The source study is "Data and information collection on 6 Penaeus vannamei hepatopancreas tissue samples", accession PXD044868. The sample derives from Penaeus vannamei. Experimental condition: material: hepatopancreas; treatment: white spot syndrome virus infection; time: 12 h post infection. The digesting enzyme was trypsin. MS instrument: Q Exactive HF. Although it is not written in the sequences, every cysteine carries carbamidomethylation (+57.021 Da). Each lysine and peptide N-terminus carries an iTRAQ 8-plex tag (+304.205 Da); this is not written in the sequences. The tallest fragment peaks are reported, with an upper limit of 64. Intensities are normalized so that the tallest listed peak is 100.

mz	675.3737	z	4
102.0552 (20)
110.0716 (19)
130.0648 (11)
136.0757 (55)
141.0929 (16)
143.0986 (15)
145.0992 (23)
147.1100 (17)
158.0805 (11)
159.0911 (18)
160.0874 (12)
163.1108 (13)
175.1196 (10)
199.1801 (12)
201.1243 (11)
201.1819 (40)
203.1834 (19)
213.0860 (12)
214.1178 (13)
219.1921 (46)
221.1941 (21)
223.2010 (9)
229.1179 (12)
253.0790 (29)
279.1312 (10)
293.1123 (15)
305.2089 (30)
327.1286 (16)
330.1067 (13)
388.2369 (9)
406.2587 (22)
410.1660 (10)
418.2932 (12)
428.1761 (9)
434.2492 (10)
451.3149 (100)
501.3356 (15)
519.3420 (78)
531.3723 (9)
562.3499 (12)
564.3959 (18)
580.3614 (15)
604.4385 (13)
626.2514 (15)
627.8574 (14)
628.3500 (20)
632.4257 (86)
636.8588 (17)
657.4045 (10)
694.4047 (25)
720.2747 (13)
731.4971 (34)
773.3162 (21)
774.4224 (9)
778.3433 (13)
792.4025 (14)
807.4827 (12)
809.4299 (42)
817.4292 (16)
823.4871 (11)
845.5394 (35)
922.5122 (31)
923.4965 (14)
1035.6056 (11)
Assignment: TLIVNPDNTYEVLIDNEK
How sure: firm, 99%
Alternatives: none close
Mods: only the fixed ones
Molecular formula: C106[13C]14H196N28[15N]2O39
Explained intensity: 52%
Cleavage: one end was not made by the enzyme
Order not fixed by the main ion series: P6-V12
Interpreted peaks: 451.31 [y1], 632.43 [b3], 519.34 [b2], 136.08 [immonium Y], 809.43 [y4], 845.54 [b5], 731.50 [b4], 922.51 [y5], 694.40 [y3], 406.26 [b1], 102.06 [immonium E], 327.13 [int NPD], 580.36 [y2], 293.11 [int YE], 501.34 [b2-H2O], 792.40 [y4-NH3], 214.12 [int VN], 604.44 [a3], 213.09 [int PD], 562.35 [y2-H2O], 229.12 [int EV], 1035.61 [y6], 201.12 [int EV-CO], 428.18 [int PDNT]